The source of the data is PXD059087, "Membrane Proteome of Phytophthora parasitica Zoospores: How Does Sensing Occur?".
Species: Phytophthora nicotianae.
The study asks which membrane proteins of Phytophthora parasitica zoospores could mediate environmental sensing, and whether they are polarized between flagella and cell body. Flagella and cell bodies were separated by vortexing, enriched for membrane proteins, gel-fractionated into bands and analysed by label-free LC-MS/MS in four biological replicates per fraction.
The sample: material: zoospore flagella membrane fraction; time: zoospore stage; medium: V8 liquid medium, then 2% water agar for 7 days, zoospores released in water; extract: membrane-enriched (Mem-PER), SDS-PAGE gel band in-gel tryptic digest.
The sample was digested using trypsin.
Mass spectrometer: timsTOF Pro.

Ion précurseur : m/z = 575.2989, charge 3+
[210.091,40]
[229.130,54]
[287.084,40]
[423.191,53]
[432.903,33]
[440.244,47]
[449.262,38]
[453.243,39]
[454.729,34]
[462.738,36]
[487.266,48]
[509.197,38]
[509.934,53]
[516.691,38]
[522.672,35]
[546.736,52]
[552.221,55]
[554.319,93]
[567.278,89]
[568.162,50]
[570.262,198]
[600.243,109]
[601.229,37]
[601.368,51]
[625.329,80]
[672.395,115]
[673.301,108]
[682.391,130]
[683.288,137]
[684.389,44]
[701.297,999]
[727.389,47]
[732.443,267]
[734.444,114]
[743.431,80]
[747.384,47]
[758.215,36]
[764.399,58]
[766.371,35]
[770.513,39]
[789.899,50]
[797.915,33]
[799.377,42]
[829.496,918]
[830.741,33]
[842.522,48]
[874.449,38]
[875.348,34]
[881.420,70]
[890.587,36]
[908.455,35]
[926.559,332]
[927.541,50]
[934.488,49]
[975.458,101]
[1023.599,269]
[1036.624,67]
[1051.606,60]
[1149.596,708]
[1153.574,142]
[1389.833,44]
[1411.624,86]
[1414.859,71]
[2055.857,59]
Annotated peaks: 732.44 (y7); 829.50 (y8); 926.56 (y9); 1023.60 (y10); 570.26 (b5); 701.30 (b6); 601.37 (y5-NH3); 683.29 (b6-H2O); 673.30 (a6); 487.27 (int PGGFK)
Candidates:
  TPNQEMPPPGGFKPVK (confidence 90%)
Modifications: none | Formula: C78H122N20O22S | Precursor mass error: -0.8 ppm | Intensity explained: 47% | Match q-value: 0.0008 | Measured neutral mass: 1722.875 Da